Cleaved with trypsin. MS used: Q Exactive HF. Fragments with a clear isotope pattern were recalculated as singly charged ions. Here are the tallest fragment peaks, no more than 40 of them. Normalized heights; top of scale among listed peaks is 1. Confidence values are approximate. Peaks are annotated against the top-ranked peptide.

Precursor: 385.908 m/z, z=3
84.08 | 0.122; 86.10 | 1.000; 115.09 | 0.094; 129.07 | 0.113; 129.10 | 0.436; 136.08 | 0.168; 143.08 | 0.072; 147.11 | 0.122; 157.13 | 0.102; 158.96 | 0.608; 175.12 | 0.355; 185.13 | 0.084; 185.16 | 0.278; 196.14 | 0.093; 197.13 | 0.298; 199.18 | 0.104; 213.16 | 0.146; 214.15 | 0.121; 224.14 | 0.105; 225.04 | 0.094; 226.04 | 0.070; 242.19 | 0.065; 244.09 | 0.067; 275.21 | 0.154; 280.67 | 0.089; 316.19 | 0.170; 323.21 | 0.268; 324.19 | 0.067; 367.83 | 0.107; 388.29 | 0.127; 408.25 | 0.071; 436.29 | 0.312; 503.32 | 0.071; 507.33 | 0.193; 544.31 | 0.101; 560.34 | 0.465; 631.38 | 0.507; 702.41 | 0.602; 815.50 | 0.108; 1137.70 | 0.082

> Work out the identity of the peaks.
84.08,Imm-K-NH3
86.10,Imm-L/I
115.09,internal-AA-CO
129.07,internal-AG
129.10,y1-H2O
143.08,internal-AA
147.11,y1
157.13,internal-LA-CO
185.13,internal-LA
185.16,internal-IV-CO
213.16,internal-IV
214.15,a2
224.14,b2-H2O
242.19,internal-IK
244.09,internal-AGD
275.21,y2
280.67,y5²⁺
316.19,y6²⁺
323.21,b3-H2O
324.19,b3-NH3
388.29,y3
408.25,y8²⁺
436.29,b4-H2O
503.32,y4
507.33,b5-H2O
560.34,y5
631.38,y6
702.41,y7
815.50,y8

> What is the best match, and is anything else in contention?
1. QIVLAAGDIKK (confident, 99%)

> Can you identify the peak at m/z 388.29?
What appears at m/z 388.29 is y3, namely the last 3 residues (IKK), charge 1+.